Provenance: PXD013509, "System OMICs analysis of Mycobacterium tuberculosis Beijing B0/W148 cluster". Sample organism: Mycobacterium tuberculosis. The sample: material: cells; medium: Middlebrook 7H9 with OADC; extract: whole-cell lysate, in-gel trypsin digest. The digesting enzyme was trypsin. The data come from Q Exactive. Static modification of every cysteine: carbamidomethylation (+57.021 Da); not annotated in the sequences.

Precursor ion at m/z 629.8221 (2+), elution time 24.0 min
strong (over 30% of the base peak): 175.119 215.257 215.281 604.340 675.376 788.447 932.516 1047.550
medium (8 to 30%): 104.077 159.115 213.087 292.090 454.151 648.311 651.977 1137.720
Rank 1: NPDGSIATQSLR, 90%
Modified residues: none; Chemical formula: C51H87N17O20; Mass error: -1.3 ppm; Bond coverage: 5 of 11; Taxon: Mycobacterium tuberculosis; Neutral mass: 1257.630 Da; Stretches of unproven order: N1-P2, G4-I6, T8-L11
Peak identities:
| m/z | ion |
|---|---|
| 175.119 | y(1) |
| 604.340 | y(5) |
| 675.376 | y(6) |
| 932.516 | y(9) |
| 1047.550 | y(10) |
| 454.151 | b(5)-NH3 |
| 213.087 | int. PD |